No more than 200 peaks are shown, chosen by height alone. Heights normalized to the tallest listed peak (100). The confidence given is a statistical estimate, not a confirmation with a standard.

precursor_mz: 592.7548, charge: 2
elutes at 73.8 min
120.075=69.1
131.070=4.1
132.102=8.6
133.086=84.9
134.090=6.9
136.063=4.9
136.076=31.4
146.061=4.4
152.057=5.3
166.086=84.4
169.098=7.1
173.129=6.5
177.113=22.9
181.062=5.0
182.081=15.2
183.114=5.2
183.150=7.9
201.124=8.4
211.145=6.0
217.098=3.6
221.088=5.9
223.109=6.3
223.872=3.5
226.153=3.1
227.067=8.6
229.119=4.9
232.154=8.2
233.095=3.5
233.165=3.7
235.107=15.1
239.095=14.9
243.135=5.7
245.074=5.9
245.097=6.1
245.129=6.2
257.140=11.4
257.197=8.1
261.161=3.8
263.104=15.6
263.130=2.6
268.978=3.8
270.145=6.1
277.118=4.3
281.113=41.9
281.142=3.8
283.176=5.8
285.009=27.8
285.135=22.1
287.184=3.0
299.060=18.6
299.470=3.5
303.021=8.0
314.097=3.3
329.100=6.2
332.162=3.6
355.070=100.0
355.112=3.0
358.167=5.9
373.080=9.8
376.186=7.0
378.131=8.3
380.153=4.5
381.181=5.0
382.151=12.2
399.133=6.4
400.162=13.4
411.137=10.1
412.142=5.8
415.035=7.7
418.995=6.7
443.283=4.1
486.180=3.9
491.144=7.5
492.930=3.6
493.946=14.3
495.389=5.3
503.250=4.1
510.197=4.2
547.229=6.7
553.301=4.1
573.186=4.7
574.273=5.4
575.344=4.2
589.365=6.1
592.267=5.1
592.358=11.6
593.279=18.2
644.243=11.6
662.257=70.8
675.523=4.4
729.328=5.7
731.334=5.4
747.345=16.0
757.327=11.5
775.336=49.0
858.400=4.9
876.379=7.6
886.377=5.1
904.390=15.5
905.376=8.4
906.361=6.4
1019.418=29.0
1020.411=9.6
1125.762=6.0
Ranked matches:
- HFDFDLEDF: 0.99
Molecular formula: C56H69N11O18
Monoisotopic mass: 1183.4822 Da
Share of listed intensity explained: 34%
Cleavages seen: 7 of 8
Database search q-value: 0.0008
Organism: Homo sapiens
Fragment assignments: 166.086 [y1]; 281.113 [y2]; 285.135 [b2]; 400.162 [b3]; 547.229 [b4]; 662.257 [b5]; 775.336 [b6]; 904.390 [b7]; 1019.418 [b8]; 263.104 [y2-H2O]; 382.151 [b3-H2O]; 644.243 [b5-H2O]; 757.327 [b6-H2O]; 886.377 [b7-H2O]; 257.140 [a2]; 747.345 [a6]; 376.186 [internal FDL]; 378.131 [internal DFD]

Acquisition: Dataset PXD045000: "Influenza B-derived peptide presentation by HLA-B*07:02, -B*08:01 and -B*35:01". Taxonomy: Homo sapiens. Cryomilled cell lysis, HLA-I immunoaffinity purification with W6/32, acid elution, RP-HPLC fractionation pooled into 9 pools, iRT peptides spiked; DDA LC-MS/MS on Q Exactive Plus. Recorded for this sample: strain: C1R.B*35:01; material: B-lymphoblastoid cells; genotype: transfected with HLA-B*35:01; treatment: uninfected; extract: HLA class I peptides immunopurified with W6/32 antibody; fraction: pool 1. Note that the peptides were measured with no protease digestion.